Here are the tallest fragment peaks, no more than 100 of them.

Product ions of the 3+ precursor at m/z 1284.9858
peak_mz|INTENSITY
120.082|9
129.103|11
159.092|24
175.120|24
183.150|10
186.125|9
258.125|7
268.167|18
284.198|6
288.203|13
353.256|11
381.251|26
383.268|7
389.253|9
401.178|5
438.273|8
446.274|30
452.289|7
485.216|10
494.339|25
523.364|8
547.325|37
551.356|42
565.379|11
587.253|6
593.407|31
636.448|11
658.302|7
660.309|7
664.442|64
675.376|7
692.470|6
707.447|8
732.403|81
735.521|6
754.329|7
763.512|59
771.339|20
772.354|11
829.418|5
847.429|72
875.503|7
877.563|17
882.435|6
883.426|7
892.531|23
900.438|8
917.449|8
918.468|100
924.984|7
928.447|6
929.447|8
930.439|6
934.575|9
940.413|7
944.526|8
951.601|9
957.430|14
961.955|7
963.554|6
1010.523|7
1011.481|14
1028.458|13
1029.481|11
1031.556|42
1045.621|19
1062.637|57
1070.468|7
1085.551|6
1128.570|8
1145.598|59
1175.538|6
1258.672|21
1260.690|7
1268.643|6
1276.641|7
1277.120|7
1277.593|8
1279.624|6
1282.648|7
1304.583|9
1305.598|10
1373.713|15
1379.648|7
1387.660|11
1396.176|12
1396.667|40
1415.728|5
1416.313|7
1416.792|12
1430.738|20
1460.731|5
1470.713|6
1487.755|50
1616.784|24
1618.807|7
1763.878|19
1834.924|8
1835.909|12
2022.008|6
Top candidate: VAPLGLLVNGQPSWNTGQWAFEGGDLNLADGQTGTLR
Estimated confidence: 0.99
Precursor error: +3.2 ppm
Share of listed intensity explained: 69%
Bond coverage: 26 of 36
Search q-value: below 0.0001
Stretches of unproven order: V1-P3, P12-A20
Fragment assignments: y1 175.120, y2 288.203, y3 389.253, y4 446.274, y5 547.325, y6 675.376, y7 732.403, y8 847.429, y9 918.468, y10 1031.556, y11 1145.598, y12 1258.672, y13 1373.713, y14 1430.738, y15 1487.755, y16 1616.784, y17 1763.878, y17++ 882.435, y26++ 1396.176, b3 268.167, b4 381.251, b5 438.273, b6 551.356, b7 664.442, b8 763.512, b9 877.563, b10 934.575, b11 1062.637, y3-H2O++ 186.125, y8-H2O 829.418, y11-NH3 1128.570, y15-NH3 1470.713, y26-NH3++ 1387.660, a4 353.256, a6 523.364, a7 636.448, internal WA 258.125, internal LGL 284.198, internal GLLV 383.268, internal NTGQ 401.178, internal PSWN 485.216, internal PLGLL 494.339, internal PLGLLV 593.407, Imm-F 120.082, Imm-W 159.092

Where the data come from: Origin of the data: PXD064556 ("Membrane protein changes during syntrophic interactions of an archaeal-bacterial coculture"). The study covers Nitratidesulfovibrio vulgaris str. Hildenborough and Methanococcus maripaludis S2. Sample conditions: material: whole cells; medium: CCMA medium, anaerobic, 37 °C; time: stationary phase. Digestion enzyme: trypsin. Peptides were fragmented with HCD and the spectra were recorded on Orbitrap Exploris 480.